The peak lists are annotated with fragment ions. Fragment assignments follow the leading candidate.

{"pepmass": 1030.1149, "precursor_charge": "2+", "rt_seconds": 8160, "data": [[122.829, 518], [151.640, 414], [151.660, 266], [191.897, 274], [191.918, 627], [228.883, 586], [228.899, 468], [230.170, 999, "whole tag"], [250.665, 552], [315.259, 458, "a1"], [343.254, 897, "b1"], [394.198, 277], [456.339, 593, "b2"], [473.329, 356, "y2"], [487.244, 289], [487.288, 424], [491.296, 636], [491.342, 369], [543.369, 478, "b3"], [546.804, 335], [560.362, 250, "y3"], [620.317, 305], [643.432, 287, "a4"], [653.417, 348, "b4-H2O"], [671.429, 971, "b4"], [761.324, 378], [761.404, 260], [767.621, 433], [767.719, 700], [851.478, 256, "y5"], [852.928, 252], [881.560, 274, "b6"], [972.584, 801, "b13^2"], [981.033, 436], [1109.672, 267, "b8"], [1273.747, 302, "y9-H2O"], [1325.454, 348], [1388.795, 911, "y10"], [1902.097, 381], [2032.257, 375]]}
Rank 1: (tmt)-IISQPIIDVYQSK(tmt)P, near certain, 99%
Modified residues: a TMT 6/10/11-plex tag on the N-terminus and a TMT 6/10/11-plex tag on K13
Chemical formula: C90[13C]8H161N19[15N]2O26
Monoisotopic mass: 2058.2131 Da
Error: +1.1 ppm
Intensity explained: 46%
Bond coverage: 10 of 13
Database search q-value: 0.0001
Source protein: UPF0342 protein BWR10_08440 (BWR10_08440, A0A0D6UEF9)
Protein's organism: Lacticaseibacillus rhamnosus
Order not fixed by the main ion series: P5-I6, I7-D8, Y10-Q11

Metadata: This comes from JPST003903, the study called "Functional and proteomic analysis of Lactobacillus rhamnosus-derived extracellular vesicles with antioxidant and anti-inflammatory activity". The sample is from Lacticaseibacillus rhamnosus. The study compares the proteomes of naturally secreted extracellular vesicles (EVs) and artificially generated cell-derived vesicles (CDVs) from a water kefir isolate of Lactobacillus rhamnosus. The vesicle types were also compared in antioxidant and anti-inflammatory cell assays. Six samples were TMT 6-plex labelled and pooled into one LC-MS/MS run. Conditions of this sample: strain: BS-Pro-8 (KCTC 15876BP); material: bacterial vesicles (extracellular vesicles and cell-derived vesicles, pooled); method: TMT 6-plex, nano-LC C18, Orbitrap Exploris 480; tmt channels: extracellular vesicles and cell-derived vesicles. Digestion: trypsin. The technique used to fragment the peptides was HCD.